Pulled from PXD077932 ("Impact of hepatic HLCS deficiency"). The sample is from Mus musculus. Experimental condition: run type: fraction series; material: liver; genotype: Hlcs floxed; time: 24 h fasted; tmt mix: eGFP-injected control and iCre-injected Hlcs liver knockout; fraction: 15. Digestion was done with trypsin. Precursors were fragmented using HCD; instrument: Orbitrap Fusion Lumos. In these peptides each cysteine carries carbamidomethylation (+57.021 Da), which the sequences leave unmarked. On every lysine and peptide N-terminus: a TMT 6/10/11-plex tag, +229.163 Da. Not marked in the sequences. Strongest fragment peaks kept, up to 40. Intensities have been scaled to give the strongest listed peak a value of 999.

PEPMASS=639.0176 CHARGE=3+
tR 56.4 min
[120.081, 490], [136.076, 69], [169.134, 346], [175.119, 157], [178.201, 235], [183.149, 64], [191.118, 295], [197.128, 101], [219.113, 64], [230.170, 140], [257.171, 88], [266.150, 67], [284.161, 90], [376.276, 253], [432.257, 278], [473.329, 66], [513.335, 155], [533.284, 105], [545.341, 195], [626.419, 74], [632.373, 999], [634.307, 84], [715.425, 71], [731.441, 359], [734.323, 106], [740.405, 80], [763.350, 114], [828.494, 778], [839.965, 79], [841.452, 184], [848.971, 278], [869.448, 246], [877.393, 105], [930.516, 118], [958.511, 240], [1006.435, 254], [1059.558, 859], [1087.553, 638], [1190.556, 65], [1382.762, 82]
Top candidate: EGSMENEIAVLHK (0.99)
Modifications: only the fixed ones | Monoisotopic mass: 1914.0286 Da | Backbone bonds with an ion: 8 of 12 | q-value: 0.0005 | From protein: Calcium/calmodulin-dependent protein kinase type 1 (Camk1, Q91YS8) | Protein positions: 60-72 | Organism: Mus musculus | Observed mass: 1914.031 Da | Order not shown by the fragments: E1-M4, I8-A9
Fragment matches: y1 = 376.276 | y2 = 513.335 | y2^2 = 257.171 | y3 = 626.419 | b4 = 634.307 | b5 = 763.350 | b6 = 877.393 | b7 = 1006.435 | b9 = 1190.556 | y9-H2O^2 = 632.373 | cleaved tag = 230.170